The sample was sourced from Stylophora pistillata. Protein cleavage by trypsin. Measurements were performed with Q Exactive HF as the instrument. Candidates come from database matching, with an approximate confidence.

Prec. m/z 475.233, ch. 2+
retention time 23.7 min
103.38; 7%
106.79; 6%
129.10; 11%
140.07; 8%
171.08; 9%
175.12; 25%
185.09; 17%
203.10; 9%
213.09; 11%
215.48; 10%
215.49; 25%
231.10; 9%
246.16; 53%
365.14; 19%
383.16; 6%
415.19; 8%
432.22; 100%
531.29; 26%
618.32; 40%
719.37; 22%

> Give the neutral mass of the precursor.
Neutral mass = 2 × (m/z − 1.00728) = 948.451 Da.

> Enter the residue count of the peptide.
Residue count: 9.

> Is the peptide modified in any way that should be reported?
Nope.

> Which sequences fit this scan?
ETTSVGEAR
Confidence: very strong

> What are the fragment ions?
y1: 175.12
y2: 246.16
y4: 432.22
y5: 531.29
y6: 618.32
y7: 719.37
b2: 231.10
y4-NH3: 415.19
b2-H2O: 213.09
a2: 203.10

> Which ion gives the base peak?
You are looking at y4 at m/z 432.22, which corresponds to the last 4 residues (GEAR), charge 1+.

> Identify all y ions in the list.
y1, y2, y4, y5, y6 and y7.

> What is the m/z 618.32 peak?
Ion: y6. m/z: 618.32. Corresponds to the last 6 residues (SVGEAR), charge 1+.

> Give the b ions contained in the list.
b2.